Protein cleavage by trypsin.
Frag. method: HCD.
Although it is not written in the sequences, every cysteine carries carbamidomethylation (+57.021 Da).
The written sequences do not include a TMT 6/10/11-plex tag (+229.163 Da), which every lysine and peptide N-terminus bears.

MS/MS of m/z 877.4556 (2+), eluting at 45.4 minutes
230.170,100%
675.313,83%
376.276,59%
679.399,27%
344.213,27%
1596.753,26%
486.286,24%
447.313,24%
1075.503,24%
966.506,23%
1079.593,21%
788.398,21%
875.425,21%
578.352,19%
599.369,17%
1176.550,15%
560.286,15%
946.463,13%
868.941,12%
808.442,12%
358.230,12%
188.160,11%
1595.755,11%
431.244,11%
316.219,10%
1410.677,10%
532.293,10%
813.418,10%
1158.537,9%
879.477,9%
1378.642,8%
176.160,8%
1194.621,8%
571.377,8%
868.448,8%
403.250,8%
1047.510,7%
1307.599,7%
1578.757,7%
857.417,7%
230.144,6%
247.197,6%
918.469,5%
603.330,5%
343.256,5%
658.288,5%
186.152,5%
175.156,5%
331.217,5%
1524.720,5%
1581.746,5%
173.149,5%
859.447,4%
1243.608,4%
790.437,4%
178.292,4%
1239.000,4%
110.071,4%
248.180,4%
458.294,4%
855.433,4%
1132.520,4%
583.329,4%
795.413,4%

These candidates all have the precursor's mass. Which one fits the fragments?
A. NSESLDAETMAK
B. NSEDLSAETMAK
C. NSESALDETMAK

Answer: B (NSEDLSAETMAK).

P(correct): 99%
Peak labels: tag ion = 230.17, a1 = 316.22, b1 = 344.21, y1 = 376.28, a2 = 403.25, b2 = 431.24, y2 = 447.31, a3 = 532.29, b3 = 560.29, y3 = 578.35, b4-NH3 = 658.29, b4 = 675.31, y4 = 679.40, b5 = 788.40, y5-H2O = 790.44, y5 = 808.44, b6-H2O = 857.42, prec-H2O^2 = 868.45, prec-NH3^2 = 868.94, b6 = 875.43, y6 = 879.48, a7 = 918.47, b7 = 946.46, y7 = 966.51, a8 = 1047.51, b8 = 1075.50, y8 = 1079.59, b9-H2O = 1158.54, b9 = 1176.55, y9 = 1194.62, b10 = 1307.60, b11 = 1378.64